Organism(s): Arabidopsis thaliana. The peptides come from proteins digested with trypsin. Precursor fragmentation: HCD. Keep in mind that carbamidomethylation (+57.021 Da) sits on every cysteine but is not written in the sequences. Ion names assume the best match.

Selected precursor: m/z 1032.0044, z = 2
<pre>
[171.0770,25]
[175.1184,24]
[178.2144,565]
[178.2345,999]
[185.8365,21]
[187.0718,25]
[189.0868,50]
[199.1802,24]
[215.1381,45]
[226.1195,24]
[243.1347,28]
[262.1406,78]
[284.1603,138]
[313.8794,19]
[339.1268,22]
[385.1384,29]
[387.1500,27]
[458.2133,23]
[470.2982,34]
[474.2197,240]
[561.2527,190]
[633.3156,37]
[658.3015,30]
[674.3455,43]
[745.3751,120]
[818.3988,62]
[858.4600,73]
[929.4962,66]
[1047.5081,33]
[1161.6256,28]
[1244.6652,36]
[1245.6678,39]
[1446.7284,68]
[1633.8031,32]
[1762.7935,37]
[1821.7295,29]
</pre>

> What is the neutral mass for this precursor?
Using (m/z − 1.00728) × 2, the mass is 2061.994 Da.

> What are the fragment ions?
474.22 (y4) | 561.25 (y5) | 284.16 (b3-H2O) | 745.38 (y7) | 262.14 (y2) | 858.46 (y8) | 1446.73 (y14) | 929.50 (y9) | 189.09 (b2) | 1245.67 (y12 M+1) | 1244.67 (y12) | 171.08 (b2-H2O)

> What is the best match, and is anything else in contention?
{"STIEGESDTLTALALSPDDK": "99%"}

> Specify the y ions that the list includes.
y2, y4, y5, y7, y8, y9, y12 and y14.

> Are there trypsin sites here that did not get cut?
No missed sites.